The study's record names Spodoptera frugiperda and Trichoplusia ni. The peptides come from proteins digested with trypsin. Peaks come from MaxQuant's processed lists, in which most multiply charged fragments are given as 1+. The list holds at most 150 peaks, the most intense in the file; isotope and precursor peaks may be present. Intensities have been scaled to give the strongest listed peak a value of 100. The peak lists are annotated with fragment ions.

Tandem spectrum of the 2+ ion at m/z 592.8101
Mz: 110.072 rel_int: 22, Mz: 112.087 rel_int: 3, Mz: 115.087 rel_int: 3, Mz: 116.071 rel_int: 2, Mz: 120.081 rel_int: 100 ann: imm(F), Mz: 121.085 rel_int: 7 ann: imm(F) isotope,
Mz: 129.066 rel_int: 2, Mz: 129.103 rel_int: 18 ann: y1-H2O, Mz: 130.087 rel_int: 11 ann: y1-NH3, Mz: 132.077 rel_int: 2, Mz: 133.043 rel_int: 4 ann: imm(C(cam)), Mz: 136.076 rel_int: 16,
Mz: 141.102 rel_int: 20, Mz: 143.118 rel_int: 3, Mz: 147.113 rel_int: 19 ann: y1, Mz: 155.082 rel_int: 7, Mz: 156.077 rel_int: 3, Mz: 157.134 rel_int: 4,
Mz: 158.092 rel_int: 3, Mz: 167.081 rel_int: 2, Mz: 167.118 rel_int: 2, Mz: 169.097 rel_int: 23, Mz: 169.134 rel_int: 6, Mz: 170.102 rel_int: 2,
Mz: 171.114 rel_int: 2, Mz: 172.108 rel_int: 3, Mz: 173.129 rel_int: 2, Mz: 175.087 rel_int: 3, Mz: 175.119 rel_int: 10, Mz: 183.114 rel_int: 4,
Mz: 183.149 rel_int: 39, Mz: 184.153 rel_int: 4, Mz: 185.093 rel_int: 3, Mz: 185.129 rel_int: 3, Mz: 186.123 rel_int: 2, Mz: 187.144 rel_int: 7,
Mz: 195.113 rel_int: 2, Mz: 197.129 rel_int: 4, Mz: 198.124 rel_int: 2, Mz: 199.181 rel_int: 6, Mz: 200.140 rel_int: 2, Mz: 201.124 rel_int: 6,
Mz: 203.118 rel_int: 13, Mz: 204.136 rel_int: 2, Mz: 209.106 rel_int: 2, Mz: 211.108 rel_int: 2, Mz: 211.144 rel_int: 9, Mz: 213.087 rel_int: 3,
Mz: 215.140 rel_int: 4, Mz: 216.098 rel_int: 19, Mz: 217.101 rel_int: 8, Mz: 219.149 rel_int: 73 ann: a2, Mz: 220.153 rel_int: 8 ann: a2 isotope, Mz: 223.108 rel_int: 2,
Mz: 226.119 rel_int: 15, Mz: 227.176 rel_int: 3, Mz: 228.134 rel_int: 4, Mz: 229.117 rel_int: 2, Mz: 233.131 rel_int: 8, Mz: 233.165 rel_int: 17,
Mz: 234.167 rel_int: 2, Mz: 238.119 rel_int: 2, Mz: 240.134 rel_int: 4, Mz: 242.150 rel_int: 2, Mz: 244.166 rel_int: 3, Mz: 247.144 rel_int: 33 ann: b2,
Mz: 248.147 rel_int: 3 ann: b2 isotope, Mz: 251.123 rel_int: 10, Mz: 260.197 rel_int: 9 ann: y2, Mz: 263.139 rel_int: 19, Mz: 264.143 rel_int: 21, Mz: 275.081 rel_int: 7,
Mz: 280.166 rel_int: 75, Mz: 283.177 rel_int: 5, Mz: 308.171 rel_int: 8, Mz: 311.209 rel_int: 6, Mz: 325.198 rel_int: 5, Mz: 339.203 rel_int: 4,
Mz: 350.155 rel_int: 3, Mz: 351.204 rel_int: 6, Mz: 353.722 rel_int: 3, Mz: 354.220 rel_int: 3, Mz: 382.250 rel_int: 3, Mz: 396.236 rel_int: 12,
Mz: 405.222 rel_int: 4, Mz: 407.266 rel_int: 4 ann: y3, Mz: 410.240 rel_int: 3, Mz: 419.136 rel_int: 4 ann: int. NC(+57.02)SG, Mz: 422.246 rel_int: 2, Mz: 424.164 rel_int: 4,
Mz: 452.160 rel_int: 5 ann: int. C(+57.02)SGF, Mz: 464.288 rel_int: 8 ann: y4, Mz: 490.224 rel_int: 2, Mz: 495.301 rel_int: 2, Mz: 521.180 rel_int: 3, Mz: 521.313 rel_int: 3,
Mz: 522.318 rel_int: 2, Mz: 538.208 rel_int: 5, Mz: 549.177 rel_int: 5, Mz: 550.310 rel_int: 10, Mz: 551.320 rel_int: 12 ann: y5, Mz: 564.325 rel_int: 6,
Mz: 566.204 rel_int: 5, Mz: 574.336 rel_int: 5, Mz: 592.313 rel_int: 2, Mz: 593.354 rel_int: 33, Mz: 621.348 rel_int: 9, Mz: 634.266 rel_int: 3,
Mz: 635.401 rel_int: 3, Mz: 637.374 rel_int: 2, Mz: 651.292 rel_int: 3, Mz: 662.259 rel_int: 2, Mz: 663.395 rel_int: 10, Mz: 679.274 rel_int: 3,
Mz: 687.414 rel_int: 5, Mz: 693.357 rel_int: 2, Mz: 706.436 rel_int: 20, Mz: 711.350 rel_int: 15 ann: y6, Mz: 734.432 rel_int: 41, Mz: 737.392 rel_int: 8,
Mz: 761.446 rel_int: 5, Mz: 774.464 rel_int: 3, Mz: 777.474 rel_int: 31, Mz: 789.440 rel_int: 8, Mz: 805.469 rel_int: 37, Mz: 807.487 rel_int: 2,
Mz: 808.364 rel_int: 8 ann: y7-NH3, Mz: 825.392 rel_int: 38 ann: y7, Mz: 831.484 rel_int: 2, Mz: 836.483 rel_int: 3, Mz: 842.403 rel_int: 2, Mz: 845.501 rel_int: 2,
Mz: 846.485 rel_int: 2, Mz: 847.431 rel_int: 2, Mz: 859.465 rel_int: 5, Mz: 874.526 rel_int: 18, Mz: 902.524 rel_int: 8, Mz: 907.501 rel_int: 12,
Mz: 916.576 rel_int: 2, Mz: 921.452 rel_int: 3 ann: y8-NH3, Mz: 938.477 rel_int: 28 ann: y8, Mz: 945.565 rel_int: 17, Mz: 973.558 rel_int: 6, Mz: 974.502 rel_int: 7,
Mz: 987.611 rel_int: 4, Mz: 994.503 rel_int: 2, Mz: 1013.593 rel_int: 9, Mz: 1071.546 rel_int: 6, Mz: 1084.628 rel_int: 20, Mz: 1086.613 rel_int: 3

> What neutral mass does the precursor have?
1183.606 Da; that is (m/z − 1.00728) times 2.

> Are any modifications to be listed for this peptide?
Yes, namely carbamidomethylation on C5.

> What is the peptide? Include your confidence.
VFINC(+57.02)SGFIK
Certainty: 99%
Close rivals: nothing close

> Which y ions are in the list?
y1, y2, y3, y4, y5, y6, y7 and y8.

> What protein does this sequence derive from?
Transcription elongation factor SPT6 (LOC126911992, A0A9R0F0C7, Spodoptera frugiperda), residues 1026 to 1035; number of other genes with the same peptide: 2.

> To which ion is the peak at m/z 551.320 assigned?
m/z 551.320 is y5: the last 5 residues (SGFIK), charge 1+.

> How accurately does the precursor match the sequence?
A theoretical m/z of 592.8103 puts the error at -0.3 ppm.